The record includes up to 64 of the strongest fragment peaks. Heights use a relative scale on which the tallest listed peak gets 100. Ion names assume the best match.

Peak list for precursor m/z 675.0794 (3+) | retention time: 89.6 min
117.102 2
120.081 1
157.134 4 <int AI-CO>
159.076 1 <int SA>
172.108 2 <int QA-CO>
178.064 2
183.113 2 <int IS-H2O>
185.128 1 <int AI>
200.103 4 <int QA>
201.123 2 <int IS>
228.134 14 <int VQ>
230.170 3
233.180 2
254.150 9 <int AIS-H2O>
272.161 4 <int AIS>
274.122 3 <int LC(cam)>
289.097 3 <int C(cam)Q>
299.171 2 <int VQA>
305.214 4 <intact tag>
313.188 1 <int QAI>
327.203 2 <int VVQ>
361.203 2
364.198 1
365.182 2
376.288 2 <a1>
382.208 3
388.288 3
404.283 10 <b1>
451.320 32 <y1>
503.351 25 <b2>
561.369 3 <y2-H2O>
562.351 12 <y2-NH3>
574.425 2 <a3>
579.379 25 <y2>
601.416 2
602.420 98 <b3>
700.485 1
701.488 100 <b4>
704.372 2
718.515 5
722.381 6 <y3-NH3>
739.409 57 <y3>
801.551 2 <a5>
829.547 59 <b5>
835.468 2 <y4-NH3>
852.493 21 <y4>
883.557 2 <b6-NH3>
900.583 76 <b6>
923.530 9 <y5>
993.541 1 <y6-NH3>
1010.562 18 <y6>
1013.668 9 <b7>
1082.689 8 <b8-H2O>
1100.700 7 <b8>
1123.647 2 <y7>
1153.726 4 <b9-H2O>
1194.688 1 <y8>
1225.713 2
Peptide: (tmtpro)-VVVVQAISALC(cam)QK(tmtpro) [0.99]
Modified residues: a TMTpro tag on the N-terminus, carbamidomethylation on C11 and a TMTpro tag on K13 | Calculated monoisotopic mass: 2022.2157 Da | Bond coverage: 12 of 12 | Precursor neutral mass: 2022.216 Da | Stretches of unproven order: none

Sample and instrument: This one is from Rattus norvegicus. Conditions of this sample: material: hippocampus; time: aged (70 weeks old at start); tmt mix: ethanol gavage and water gavage rats; fraction: 6. The protease used was trypsin. Measured on Q Exactive HF.